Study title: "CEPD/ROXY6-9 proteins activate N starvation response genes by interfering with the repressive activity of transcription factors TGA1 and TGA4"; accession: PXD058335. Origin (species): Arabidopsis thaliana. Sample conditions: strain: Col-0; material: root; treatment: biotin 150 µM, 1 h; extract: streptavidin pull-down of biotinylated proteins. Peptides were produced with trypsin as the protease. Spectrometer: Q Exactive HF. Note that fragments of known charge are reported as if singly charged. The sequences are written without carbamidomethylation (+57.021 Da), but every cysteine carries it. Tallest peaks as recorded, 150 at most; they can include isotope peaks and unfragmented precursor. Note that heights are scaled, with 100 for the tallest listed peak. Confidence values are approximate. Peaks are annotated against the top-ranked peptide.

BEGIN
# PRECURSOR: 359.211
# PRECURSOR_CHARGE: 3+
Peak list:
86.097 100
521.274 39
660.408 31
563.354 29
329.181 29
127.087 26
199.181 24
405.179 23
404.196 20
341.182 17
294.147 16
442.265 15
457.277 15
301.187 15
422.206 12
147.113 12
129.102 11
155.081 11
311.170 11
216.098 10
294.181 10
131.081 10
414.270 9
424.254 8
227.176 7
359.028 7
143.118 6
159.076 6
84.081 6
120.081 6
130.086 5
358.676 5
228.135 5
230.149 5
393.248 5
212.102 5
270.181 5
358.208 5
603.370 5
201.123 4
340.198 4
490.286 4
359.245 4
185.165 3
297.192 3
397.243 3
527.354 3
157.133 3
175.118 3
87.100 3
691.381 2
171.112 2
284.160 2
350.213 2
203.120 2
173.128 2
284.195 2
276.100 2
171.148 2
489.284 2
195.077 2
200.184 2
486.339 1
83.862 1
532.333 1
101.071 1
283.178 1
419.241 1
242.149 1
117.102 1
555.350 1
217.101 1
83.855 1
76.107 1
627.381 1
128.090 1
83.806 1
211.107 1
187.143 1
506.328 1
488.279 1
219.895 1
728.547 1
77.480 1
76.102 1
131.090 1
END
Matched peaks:
- y1, 147.11
- y2, 294.15
- y3, 422.21
- y4, 521.27
- y6, 691.38
- b2, 227.18
- b5, 442.27
- b6, 555.35
- y1-H2O, 129.10
- y1-NH3, 130.09
- y2-CH4SO, 230.15
- y3-CH4SO, 358.21
- y3-H2O, 404.20
- y3-NH3, 405.18
- y4-CH4SO, 457.28
- y6-CH4SO, 627.38
- b5-H2O, 424.25
- a2, 199.18
- a5, 414.27
- a6, 527.35
- internal-SA-CO, 131.08
- internal-GI-CO, 143.12
- internal-SA, 159.08
- internal-GI, 171.11
- internal-IS-CO, 173.13
- internal-IS, 201.12
- internal-SAG, 216.10
- internal-VQ, 228.14
- internal-AGI, 242.15
- internal-GIV, 270.18
- internal-QM[+15.9949], 276.10
- internal-ISAG, 329.18
- imm K-NH3, 84.08
- imm L/I, 86.10
- imm Q, 101.07
- imm L/I isotope, 87.10
- y1-NH3 isotope, 131.09
- a2 isotope, 200.18
- internal-SAG isotope, 217.10
Candidate: LISAGIVQM[+15.9949]K
Confidence in the match: confident, 99%
Other possibilities: n/a
Chemical formula: C47H86N12O14S | Intensity explained: 64% | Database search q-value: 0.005 | Precursor neutral mass: 1074.611 Da